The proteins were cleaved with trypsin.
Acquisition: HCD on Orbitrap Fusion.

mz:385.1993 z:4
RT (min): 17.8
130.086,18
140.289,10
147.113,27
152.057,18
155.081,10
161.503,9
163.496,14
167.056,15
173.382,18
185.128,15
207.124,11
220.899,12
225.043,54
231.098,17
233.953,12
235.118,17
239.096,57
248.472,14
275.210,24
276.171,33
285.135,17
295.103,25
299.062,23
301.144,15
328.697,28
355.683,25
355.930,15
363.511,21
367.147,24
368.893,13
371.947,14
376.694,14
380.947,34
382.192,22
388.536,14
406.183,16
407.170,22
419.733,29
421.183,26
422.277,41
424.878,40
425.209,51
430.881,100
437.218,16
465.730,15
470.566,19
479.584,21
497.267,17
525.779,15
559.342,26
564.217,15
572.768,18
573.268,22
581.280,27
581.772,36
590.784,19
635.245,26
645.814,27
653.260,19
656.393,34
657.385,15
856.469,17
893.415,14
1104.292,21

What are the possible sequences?
* TKEEGHEAPHFKK	very strong

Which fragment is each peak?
{"y1-17": 130.086, "y1": 147.113, "y2": 275.210, "y5^2+": 328.697, "p-17^4+": 380.947, "b7^2+": 406.183, "y7-18^2+": 419.733, "y3": 422.277, "y12^3+": 479.584, "y8^2+": 497.267, "y9^2+": 525.779, "y4": 559.342, "y11-18^2+": 645.814, "y5": 656.393, "y7": 856.469}

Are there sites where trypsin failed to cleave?
Missed sites: 2, after K2 and K12.